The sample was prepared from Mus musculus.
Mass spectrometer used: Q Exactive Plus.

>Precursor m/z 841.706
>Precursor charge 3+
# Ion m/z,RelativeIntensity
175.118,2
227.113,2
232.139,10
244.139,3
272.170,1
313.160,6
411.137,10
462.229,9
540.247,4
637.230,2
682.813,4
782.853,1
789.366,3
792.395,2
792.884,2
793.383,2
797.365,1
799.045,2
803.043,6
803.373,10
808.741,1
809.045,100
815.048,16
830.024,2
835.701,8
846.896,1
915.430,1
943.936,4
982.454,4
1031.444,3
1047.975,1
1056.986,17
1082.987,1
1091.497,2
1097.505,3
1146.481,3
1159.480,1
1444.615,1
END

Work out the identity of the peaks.
175.118 y1, 232.139 y2, 462.229 y4, 540.247 y9^2, 682.813 y12^2, 782.853 y14^2, 846.896 y15^2, 915.430 y16^2, 943.936 y17^2, 1056.986 y19^2, 244.139 b2, 411.137 b3, 637.230 b5, 1159.480 b10, 1444.615 b13, 1031.444 b18^2, 1146.481 b20^2, 1047.975 y19-H2O^2, 1091.497 y20-H3PO4^2, 227.113 b2-NH3, 313.160 b3-H3PO4, 982.454 b18-H3PO4^2, 1097.505 b20-H3PO4^2, 809.045 precursor-H3PO4^3, 835.701 precursor-H2O^3

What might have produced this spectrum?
{"SRS(ph)PEGHKAEGVESC(cam)RVDTEGR": "confident, 99%"}